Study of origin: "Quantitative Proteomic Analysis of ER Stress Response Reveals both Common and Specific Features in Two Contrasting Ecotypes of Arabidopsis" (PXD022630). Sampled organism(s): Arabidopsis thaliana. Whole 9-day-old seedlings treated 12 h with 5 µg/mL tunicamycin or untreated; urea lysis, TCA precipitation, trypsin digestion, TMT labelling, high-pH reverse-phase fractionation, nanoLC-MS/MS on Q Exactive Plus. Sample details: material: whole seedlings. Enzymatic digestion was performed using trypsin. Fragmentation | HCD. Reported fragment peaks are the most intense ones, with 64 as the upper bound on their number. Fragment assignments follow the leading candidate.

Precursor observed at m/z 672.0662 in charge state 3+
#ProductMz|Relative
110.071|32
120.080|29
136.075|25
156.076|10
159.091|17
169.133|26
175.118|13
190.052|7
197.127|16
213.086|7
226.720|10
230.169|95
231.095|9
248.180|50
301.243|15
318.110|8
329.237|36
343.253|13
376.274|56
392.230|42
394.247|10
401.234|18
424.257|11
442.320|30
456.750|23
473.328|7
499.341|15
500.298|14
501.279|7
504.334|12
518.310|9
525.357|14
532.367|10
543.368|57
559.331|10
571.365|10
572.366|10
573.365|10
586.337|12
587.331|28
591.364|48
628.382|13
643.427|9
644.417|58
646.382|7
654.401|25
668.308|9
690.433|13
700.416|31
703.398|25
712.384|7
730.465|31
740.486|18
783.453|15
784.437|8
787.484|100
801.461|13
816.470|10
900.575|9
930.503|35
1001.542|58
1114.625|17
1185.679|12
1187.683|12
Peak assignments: 376.274 is y(1), 504.334 is y(2), 591.364 is y(3), 690.433 is y(4), 787.484 is y(5), 394.247 is y(5)^2+, 900.575 is y(6), 500.298 is b(3), 587.331 is b(4), 700.416 is b(5), 801.461 is b(6), 930.503 is b(7), 1001.542 is b(8), 1114.625 is b(9), 783.453 is b(6)-H2O, 784.437 is b(6)-NH3, 559.331 is a(4), 230.169 is whole tag
Best match: [TMT6plex]-AAQSLTEAIIPVSQK[TMT6plex]
Match probability: 0.99
Modified residues: a TMT 6/10/11-plex tag on the N-terminus and a TMT 6/10/11-plex tag on K15 | Calculated monoisotopic mass: 2013.1876 Da | Precursor mass error: -5.4 ppm | Organism: Arabidopsis thaliana | Observed mass: 2013.177 Da | Order taken from the database: A1-Q3